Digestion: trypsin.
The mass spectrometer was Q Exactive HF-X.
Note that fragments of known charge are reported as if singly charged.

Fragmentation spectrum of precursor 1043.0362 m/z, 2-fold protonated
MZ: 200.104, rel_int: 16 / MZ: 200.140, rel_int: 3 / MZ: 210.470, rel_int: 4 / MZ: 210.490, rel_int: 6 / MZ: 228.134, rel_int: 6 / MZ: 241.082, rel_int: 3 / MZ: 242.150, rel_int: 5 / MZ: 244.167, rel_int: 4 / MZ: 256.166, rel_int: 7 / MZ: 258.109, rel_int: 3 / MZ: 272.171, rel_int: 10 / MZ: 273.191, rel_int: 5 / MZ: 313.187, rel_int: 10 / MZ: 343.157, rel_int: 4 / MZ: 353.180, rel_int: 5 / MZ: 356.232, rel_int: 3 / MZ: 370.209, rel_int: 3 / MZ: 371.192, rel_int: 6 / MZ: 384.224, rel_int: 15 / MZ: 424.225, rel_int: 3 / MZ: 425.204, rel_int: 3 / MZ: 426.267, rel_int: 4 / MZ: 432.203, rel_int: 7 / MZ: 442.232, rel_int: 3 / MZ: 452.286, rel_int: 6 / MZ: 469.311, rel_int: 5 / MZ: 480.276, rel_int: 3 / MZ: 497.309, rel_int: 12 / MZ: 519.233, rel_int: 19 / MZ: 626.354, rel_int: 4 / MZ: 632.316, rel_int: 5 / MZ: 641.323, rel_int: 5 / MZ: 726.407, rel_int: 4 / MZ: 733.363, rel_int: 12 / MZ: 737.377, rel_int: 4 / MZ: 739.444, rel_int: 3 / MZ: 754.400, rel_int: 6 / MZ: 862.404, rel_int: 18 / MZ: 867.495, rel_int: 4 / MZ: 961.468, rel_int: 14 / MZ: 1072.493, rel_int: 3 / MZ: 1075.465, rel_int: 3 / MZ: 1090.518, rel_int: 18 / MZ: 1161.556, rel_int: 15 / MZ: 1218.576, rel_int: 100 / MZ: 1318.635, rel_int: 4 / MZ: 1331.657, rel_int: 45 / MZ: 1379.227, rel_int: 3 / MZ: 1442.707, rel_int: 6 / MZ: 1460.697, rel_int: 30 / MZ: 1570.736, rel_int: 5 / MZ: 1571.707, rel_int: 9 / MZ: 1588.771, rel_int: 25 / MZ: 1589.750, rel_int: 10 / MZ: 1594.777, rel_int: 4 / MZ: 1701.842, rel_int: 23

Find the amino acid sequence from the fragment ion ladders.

Precursor at m/z 1043.0362 and 2+, hence neutral mass 2084.058 Da.

Series: y; read from: C-terminus; start: water plus a proton (19.018):
y2 272.171: +253.153 = maybe P + R; order not shown
y3 432.203: +160.032 = C(+57.02)
y4 519.233: +87.030 = S
y5 632.316: +113.083 = L/I
y6 733.363: +101.047 = T
y7 862.404: +129.041 = E
y8 961.468: +99.064 = V
y9 1090.518: +129.050 = E
y10 1161.556: +71.038 = A
y11 1218.576: +57.020 = G
y12 1331.657: +113.081 = L/I
y13 1460.697: +129.040 = E
y14 1588.771: +128.074 = Q
y15 1701.842: +113.071 = L/I
MH+ - last y ion: 383.22 = a gap (residues unknown)

In the b series, reading runs from the N-terminus and begins at a proton (1.007):
b? 256.166: +255.159 = maybe R + V; order not shown
b? 384.224: +128.058 = Q
b? 497.309: +113.085 = L/I
b? 754.400: +257.091 = maybe C(+57.02) + P, or E + Q; order not shown
b? 867.495: +113.095 = L/I

The steps fix {255.159}QLQELGAEVETLSC[Carbamidomethyl]{253.153}, where a mass stands for residues that they leave open. Leu and Ile weigh the same, so both are written L.

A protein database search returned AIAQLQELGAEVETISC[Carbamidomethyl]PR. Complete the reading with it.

AIA weighs 255.158, for the gap of 255.159.
PR weighs 253.154, for the gap of 253.153.
Whole peptide: calculated 2084.057 Da, measured 2084.058.

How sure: confident
Assigned peaks: y2 272.171 | y3 432.203 | y4 519.233 | y5 632.316 | y6 733.363 | y7 862.404 | y8 961.468 | y9 1090.518 | y10 1161.556 | y11 1218.576 | y12 1331.657 | y13 1460.697 | y14 1588.771 | y15 1701.842 | b3 256.166 | b4 384.224 | b5 497.309 | b7 754.400 | b8 867.495 | y9-H2O 1072.493 | y13-H2O 1442.707 | y14-H2O 1570.736 | b5-NH3 480.276 | b7-NH3 737.377 | a5 469.311 | int AQ 200.104 | int QL 242.150 | int QE 258.109 | int IAQ 313.187 | int LQE-H2O 353.180 | int QLQ 370.209 | int LQE 371.192